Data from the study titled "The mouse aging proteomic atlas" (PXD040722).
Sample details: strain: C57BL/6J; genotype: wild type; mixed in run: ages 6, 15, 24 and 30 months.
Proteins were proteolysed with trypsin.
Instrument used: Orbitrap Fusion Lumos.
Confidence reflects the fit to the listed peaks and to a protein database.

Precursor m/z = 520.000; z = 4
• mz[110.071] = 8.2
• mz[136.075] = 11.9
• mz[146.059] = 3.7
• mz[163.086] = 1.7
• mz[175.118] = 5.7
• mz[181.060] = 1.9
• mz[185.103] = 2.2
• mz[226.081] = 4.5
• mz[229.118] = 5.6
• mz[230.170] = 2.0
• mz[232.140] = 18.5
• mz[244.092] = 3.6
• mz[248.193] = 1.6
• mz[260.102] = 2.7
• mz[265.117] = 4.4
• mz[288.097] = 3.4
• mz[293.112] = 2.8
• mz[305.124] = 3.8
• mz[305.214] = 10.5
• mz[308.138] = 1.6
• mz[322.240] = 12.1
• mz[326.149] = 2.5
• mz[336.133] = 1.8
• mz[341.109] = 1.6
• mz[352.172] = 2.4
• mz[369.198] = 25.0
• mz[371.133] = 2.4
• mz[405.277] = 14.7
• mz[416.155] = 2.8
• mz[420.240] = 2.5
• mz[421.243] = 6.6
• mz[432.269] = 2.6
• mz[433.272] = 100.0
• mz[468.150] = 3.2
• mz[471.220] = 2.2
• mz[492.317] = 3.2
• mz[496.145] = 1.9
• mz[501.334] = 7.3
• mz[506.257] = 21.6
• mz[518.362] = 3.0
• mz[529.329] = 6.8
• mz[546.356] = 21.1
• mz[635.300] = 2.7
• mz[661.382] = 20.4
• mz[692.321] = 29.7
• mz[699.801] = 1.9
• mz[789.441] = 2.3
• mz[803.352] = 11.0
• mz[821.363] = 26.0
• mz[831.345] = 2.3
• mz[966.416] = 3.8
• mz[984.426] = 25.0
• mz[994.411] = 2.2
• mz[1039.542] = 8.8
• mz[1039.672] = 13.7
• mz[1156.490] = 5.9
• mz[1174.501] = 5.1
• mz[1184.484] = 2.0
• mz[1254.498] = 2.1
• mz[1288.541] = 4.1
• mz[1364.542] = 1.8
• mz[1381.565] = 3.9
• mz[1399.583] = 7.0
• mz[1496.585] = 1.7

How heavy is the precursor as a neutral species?
Neutral mass = 4 × (m/z − 1.00728) = 2075.971 Da.

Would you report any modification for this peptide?
Yes. To report: a TMTpro tag on the N-terminus and oxidation to kynurenine on W6.

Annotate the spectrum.
y1 = 175.118, y2 = 232.140, y3 = 369.198, y3(2+) = 185.103, y4 = 506.257, y5 = 635.300, y6 = 692.321, y7 = 821.363, y8 = 984.426, y9 = 1174.501, y10 = 1288.541, b1 = 433.272, b2 = 546.356, b3 = 661.382, b4 = 789.441, y3-NH3 = 352.172, y7-H2O = 803.352, y8-H2O = 966.416, y9-H2O = 1156.490, y11-NH3 = 1399.583, y11-H2O(2+) = 699.801, b2-NH3 = 529.329, a1 = 405.277, a2 = 518.362, int(ID) = 229.118, int(DQ) = 244.092, int(YE-CO) = 265.117, int(YE) = 293.112, int(NW[+3.9949]) = 305.124, int(IDQN) = 471.220, H immonium = 110.071, Y immonium = 136.075, whole tag = 305.214

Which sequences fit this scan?
* [+304.2071]-QIDQNW[+3.9949]YEGEHHGR: very likely

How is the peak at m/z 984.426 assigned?
The ion at m/z 984.426 is y8, corresponding to the last 8 residues (YEGEHHGR), charge 1+.

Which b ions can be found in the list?
b1, b2, b3 and b4.

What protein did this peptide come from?
Sorbin and SH3 domain-containing protein 1 (Sorbs1, Q62417), residues 1081 to 1094.